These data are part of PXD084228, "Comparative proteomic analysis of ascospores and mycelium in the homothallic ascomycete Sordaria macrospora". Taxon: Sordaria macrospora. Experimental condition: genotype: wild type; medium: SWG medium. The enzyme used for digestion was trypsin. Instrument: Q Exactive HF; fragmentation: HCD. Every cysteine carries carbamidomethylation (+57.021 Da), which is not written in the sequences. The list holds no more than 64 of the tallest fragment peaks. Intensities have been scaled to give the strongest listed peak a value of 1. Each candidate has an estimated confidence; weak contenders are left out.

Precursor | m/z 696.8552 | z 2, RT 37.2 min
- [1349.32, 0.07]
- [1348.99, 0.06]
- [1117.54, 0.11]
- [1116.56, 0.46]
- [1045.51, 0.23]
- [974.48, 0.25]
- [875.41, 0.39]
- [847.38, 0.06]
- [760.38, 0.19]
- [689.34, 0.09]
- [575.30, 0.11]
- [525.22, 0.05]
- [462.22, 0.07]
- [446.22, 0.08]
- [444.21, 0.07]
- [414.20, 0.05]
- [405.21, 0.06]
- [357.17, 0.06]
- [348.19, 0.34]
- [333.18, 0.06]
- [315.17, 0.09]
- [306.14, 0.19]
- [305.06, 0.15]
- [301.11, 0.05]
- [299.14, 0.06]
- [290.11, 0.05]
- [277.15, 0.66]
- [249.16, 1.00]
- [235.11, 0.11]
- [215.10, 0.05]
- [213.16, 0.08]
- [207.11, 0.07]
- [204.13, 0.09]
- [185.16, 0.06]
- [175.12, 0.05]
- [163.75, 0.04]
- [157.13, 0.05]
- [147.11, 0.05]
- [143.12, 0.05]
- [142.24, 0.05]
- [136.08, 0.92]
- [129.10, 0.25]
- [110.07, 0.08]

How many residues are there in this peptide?
Peptide length = 13 residues.

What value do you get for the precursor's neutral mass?
The calculation (m/z − 1.00728) × 2 returns 1391.696 Da.

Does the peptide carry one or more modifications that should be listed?
No, none to report.

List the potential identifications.
IYAAVDANLEEGK
Confidence: 99%

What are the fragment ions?
147.11 = y1 | 204.13 = y2 | 333.18 = y3 | 462.22 = y4 | 575.30 = y5 | 689.34 = y6 | 760.38 = y7 | 875.41 = y8 | 974.48 = y9 | 1045.51 = y10 | 1116.56 = y11 | 277.15 = b2 | 348.19 = b3 | 129.10 = y1-H2O | 315.17 = y3-H2O | 444.21 = y4-H2O | 249.16 = a2 | 207.11 = internal YA-CO | 215.10 = internal VD | 235.11 = internal YA | 301.11 = internal DAN | 306.14 = internal YAA | 357.17 = internal NLE | 405.21 = internal YAAV | 414.20 = internal DANL | 136.08 = imm. Y

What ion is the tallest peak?
Ion: a2. m/z: 249.16. Corresponds to the first 2 residues (IY), charge 1+, minus CO.

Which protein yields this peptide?
homoisocitrate dehydrogenase (SMACR_00496, A0A8S9A0K1), residues 322 to 334.

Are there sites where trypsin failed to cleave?
There are none.

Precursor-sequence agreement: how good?
Calculation gives m/z 696.8539, hence an error of +1.9 ppm.